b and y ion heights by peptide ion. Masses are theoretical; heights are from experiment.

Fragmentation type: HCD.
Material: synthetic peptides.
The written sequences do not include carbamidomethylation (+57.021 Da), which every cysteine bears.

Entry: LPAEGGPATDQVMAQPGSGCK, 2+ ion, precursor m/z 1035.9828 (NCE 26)
605.271,1.000 <y6>
979.441,0.417 <y20^2+>
1466.694,0.354 <b15>
935.407,0.188 <y9>
804.367,0.146 <y8>
909.431,0.125 <b10>
1277.561,0.125 <y12>
1378.609,0.125 <y13>
1546.699,0.125 <y15>
1660.742,0.125 <y17>
411.224,0.062 <b4>
525.267,0.062 <b6>
733.330,0.062 <y7>
773.853,0.062 <y15^2+>
895.396,0.062 <y18^2+>
1136.558,0.062 <b12>
1162.534,0.062 <y11>
1267.599,0.062 <b13>
1603.720,0.062 <y16>
930.914,0.042 <y19^2+>

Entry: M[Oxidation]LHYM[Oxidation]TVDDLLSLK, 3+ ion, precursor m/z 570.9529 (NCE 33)
803.451,1.000 <y7>
347.229,0.310 <y3>
809.332,0.270 <b6>
460.313,0.240 <y4>
573.397,0.190 <y5>
688.424,0.180 <y6>
708.284,0.180 <b5>
147.113,0.170 <y1>
354.646,0.160 <b5^2+>
561.249,0.130 <b4>
260.197,0.120 <y2>
398.186,0.100 <b3>
405.170,0.100 <b6^2+>
902.519,0.080 <y8>
1003.567,0.050 <y9>
1138.454,0.040 <b9>
261.127,0.020 <b2>
281.128,0.020 <b4^2+>
908.400,0.020 <b7>
725.866,0.010 <y12^2+>

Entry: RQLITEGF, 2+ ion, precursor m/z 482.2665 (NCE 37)
166.086,1.000 <y1>
223.108,0.410 <y2>
741.425,0.340 <b6>
511.335,0.270 <b4>
398.251,0.260 <b3>
798.447,0.240 <b7>
612.383,0.170 <b5>
285.167,0.070 <b2>
306.695,0.030 <b5^2+>

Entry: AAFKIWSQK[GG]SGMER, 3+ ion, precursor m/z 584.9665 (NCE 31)
579.255,1.000 <y5>
492.223,0.420 <y4>
805.909,0.340 <y12^2+>
821.393,0.300 <y6>
732.375,0.230 <y11^2+>
531.329,0.180 <b5>
143.081,0.160 <b2>
411.200,0.140 <y6^2+>
717.408,0.130 <b6>
1036.484,0.130 <y8>
175.119,0.120 <y1>
518.746,0.120 <y8^2+>
804.440,0.120 <b7>
611.785,0.110 <y9^2+>
1222.563,0.100 <y9>
841.428,0.090 <y13^2+>
932.499,0.080 <b8>
418.245,0.070 <b4>
668.327,0.070 <y10^2+>
304.162,0.050 <y2>
435.202,0.050 <y3>
290.150,0.040 <b3>
475.230,0.040 <y7^2+>
587.822,0.040 <b9^2+>
1335.647,0.040 <y10>

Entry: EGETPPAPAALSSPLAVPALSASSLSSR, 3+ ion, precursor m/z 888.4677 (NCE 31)
1075.574,1.000 <y11>
794.400,0.160 <y8>
538.291,0.150 <y11^2+>
907.484,0.130 <y9>
682.304,0.100 <b7>
1174.643,0.080 <y12>
636.331,0.070 <y6>
707.368,0.070 <y7>
978.521,0.070 <y10>
1208.579,0.070 <b13>
921.431,0.060 <b10>
417.162,0.050 <b4>
549.299,0.040 <y5>
1245.680,0.040 <y13>
1455.817,0.040 <y15>
175.119,0.030 <y1>
316.114,0.030 <b3>
1034.515,0.030 <b11>
1124.121,0.030 <y24^2+>
187.071,0.020 <b2>
349.183,0.020 <y3>
587.825,0.020 <y12^2+>
850.394,0.020 <b9>
1121.547,0.020 <b12>
1489.753,0.020 <b16>
1588.822,0.020 <b17>

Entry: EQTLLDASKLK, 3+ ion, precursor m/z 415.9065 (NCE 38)
661.388,1.000 <y6>
546.361,0.660 <y5>
475.324,0.490 <y4>
260.197,0.460 <y2>
774.472,0.440 <y7>
147.113,0.320 <y1>
388.292,0.270 <y3>
258.108,0.150 <b2>
359.156,0.120 <b3>
273.684,0.100 <y5^2+>
387.740,0.080 <y7^2+>
331.198,0.050 <y6^2+>
238.166,0.020 <y4^2+>
887.556,0.020 <y8>

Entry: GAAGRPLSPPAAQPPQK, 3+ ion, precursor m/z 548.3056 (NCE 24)
467.261,1.000 <y9^2+>
710.394,0.440 <b8>
836.462,0.280 <y8>
757.926,0.260 <y15^2+>
404.227,0.210 <b9^2+>
469.277,0.110 <y4>
722.407,0.090 <y14^2+>
452.754,0.080 <b10^2+>
739.410,0.080 <y7>
418.735,0.060 <y8^2+>
488.272,0.050 <b11^2+>
668.373,0.050 <y6>
129.066,0.040 <b2>
355.701,0.040 <b8^2+>
523.791,0.040 <b12^2+>
587.820,0.030 <b13^2+>
623.362,0.030 <b7>
933.515,0.030 <y9>
510.777,0.020 <y10^2+>
597.336,0.020 <y5>
200.103,0.010 <b3>
413.226,0.010 <b5>